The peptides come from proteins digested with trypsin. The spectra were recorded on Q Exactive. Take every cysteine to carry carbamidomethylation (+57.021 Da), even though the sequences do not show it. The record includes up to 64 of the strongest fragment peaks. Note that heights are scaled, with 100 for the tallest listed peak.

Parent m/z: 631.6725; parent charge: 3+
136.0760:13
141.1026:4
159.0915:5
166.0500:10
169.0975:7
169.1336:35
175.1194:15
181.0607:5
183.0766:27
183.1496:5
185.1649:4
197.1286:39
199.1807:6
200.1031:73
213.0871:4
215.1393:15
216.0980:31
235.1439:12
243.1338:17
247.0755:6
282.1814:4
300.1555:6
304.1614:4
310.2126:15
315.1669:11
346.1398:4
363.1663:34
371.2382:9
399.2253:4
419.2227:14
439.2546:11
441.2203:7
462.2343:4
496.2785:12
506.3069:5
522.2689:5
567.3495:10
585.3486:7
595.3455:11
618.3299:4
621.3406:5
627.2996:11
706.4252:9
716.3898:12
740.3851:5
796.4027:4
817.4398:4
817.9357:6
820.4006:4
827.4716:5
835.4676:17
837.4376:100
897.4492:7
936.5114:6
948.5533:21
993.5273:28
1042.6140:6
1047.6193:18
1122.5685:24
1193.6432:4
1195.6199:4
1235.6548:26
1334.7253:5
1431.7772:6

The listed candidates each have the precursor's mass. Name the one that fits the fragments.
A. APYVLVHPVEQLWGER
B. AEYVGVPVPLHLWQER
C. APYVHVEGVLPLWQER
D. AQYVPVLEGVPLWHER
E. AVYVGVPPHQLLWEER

Select D (AQYVPVLEGVPLWHER). The matched b and y ions number 4 for A, 2 for B, 4 for C, 18 for D and 2 for E.

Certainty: 99%
Interpreted peaks: y6 = 837.4376; b2 = 200.1031; int. VP = 197.1286; int. VP-CO = 169.1336; b3 = 363.1663; y8 = 993.5273; b2-NH3 = 183.0766; y10 = 1235.6548; y9 = 1122.5685; int. LE = 243.1338; int. LE-CO = 215.1393; int. PVL = 310.2126; y1 = 175.1194; y6 2+ = 419.2227; immonium Y = 136.0760; y12 2+ = 716.3898; int. PVLEG = 496.2785; y4 = 627.2996; int. PVLEGV = 595.3455; int. PVLE = 439.2546; y3 = 441.2203; y12 = 1431.7772; int. LEG = 300.1555; y7 = 936.5114; y5 = 740.3851; y11 = 1334.7253; immonium W = 159.0915; y10 2+ = 618.3299; b3-NH3 = 346.1398; int. VLEG = 399.2253; y2 = 304.1614; b4 = 462.2343
Probably co-isolated: SQVLETVALFR, 2+, precursor 631.86. Ions: b2 = 216.0980; b3 = 315.1669; y4 = 506.3069; y6 = 706.4252; y7 = 835.4676; y8 = 948.5533; y9 = 1047.6193